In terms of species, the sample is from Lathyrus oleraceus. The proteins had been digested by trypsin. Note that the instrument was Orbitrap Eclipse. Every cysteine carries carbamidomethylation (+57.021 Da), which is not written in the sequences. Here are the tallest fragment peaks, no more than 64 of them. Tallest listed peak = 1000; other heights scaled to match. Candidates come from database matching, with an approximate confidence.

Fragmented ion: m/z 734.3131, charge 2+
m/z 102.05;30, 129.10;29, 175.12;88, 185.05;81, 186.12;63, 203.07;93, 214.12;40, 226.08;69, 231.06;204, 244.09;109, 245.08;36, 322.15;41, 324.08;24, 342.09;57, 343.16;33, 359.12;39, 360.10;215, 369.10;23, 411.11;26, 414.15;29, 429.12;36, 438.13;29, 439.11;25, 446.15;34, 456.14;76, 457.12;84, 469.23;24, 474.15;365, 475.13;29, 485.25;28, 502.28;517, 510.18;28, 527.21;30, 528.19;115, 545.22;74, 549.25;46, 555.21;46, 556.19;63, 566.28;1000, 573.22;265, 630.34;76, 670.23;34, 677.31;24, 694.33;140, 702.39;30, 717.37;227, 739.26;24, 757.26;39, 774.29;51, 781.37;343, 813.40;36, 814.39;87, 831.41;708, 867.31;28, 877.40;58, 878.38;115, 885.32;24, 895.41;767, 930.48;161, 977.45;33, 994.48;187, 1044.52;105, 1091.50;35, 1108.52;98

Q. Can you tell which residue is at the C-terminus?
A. Arginine, i.e. R.

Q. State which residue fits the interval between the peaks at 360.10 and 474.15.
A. The residue mass of asparagine (N) is 114.04, which matches the gap of 114.05.

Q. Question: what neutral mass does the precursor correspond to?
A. By the relation M = (m/z − 1.00728) × 2, M is 1466.612 Da.

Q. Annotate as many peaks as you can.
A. {"175.12": "y1", "322.15": "y2", "469.23": "y3", "566.28": "y4", "694.33": "y5", "781.37": "y6", "895.41": "y7", "994.48": "y8", "1108.52": "y9", "231.06": "b2", "360.10": "b3", "474.15": "b4", "573.22": "b5", "774.29": "b7", "502.28": "y4-64", "549.25": "y4-17", "630.34": "y5-64", "677.31": "y5-17", "717.37": "y6-64", "831.41": "y7-64", "877.40": "y7-18", "878.38": "y7-17", "930.48": "y8-64", "977.45": "y8-17", "1044.52": "y9-64", "1091.50": "y9-17", "342.09": "b3-18", "456.14": "b4-18", "457.12": "b4-17", "555.21": "b5-18", "556.19": "b5-17", "670.23": "b6-17", "757.26": "b7-17", "885.32": "b8-17", "203.07": "a2", "446.15": "a4", "545.22": "a5", "186.12": "internal-NV-28", "214.12": "internal-NV", "226.08": "internal-EN-18", "244.09": "internal-EN", "245.08": "internal-DE", "343.16": "internal-ENV", "359.12": "internal-DEN", "102.05": "immonium E"}

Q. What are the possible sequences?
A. {"DDENVNSQPFM[Oxidation]R": "99%"}

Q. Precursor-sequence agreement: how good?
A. Calc. m/z 734.3121, error +1.4 ppm.